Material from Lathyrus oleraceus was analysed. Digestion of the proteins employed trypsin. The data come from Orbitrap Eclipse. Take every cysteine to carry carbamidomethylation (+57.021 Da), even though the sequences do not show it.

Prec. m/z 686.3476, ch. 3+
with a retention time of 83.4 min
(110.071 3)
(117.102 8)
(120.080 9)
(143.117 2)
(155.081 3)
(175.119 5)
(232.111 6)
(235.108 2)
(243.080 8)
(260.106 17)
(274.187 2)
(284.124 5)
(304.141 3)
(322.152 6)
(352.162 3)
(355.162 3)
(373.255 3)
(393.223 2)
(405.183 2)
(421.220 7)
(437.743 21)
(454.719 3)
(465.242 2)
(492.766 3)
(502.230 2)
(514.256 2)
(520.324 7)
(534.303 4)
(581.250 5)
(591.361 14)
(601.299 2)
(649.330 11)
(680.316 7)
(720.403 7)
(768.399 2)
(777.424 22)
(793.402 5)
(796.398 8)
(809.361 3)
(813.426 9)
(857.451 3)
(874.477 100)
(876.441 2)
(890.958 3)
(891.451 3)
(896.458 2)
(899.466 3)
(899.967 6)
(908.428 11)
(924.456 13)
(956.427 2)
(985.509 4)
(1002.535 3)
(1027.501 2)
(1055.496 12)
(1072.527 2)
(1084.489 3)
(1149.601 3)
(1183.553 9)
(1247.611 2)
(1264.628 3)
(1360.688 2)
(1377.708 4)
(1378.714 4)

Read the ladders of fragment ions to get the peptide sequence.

From precursor m/z 686.3476 and charge 3+, the neutral mass comes to 2056.021 Da.

y-ion ladder, read starting at the C-terminus, from H2O plus a proton (19.018):
y1 175.119: +156.101 = R
y2 274.187: +99.068 = V
y3 373.255: +99.068 = V
y4 520.324: +147.069 = F
y5 591.361: +71.037 = A
y6 720.403: +129.042 = E
y7 777.424: +57.021 = G
y8 874.477: +97.053 = P
y9 1002.535: +128.058 = Q
y10 1149.601: +147.066 = F
y11 1264.628: +115.027 = D
y12 1377.708: +113.080 = L/I
What is left from the last y ion to MH+: 679.32 = an unread stretch

We read the b series from the N-terminus, starting from a proton (1.007):
b2 260.106: +259.099 = a gap (could be C(+57.02) + V, or M + Q, in either order)
b(n) 581.250: +321.144 = an unread stretch
b(n) 680.316: +99.066 = V
b(n) 793.402: +113.086 = L/I
b(n) 908.428: +115.026 = D
b(n) 1055.496: +147.068 = F
b(n) 1183.553: +128.057 = Q

Result: (259.099 Da)(321.144 Da)VLDFQPGEAFVVR, incomplete where a mass is shown. Mass does not tell L from I, so L stands for either.

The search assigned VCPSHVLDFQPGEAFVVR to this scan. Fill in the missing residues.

VC(cam) accounts for the 259.099 gap (calc. 259.099).
PSH accounts for the 321.144 gap (calc. 321.144).
Total: 2056.020 Da calculated, 2056.021 Da from the precursor.

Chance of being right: 0.99
Peaks accounted for: {"175.119": "y(1)", "274.187": "y(2)", "373.255": "y(3)", "520.324": "y(4)", "591.361": "y(5)", "720.403": "y(6)", "777.424": "y(7)", "874.477": "y(8)", "437.743": "y(8)^2+", "1002.535": "y(9)", "1149.601": "y(10)", "1264.628": "y(11)", "1377.708": "y(12)", "899.466": "y(16)^2+", "260.106": "b(2)", "581.250": "b(5)", "680.316": "b(6)", "793.402": "b(7)", "908.428": "b(8)", "454.719": "b(8)^2+", "1055.496": "b(9)", "1183.553": "b(10)", "857.451": "y(8)-NH3", "985.509": "y(9)-NH3", "492.766": "y(9)-H2O^2+", "1247.611": "y(11)-NH3", "1360.688": "y(12)-NH3", "890.958": "y(16)-NH3^2+", "232.111": "a(2)", "1027.501": "a(9)", "155.081": "int(PG)", "284.124": "int(PGE)", "304.141": "int(PSH-H2O)", "322.152": "int(PSH)", "355.162": "int(PGEA)", "421.220": "int(PSHV)", "465.242": "int(HVLD)", "502.230": "int(PGEAF)", "534.303": "int(PSHVL)", "601.299": "int(PGEAFV)", "649.330": "int(PSHVLD)", "110.071": "immonium H", "120.080": "immonium F", "891.451": "y(16)-NH3^2+ 13C", "899.967": "y(16)^2+ 13C", "1378.714": "y(12) 13C"}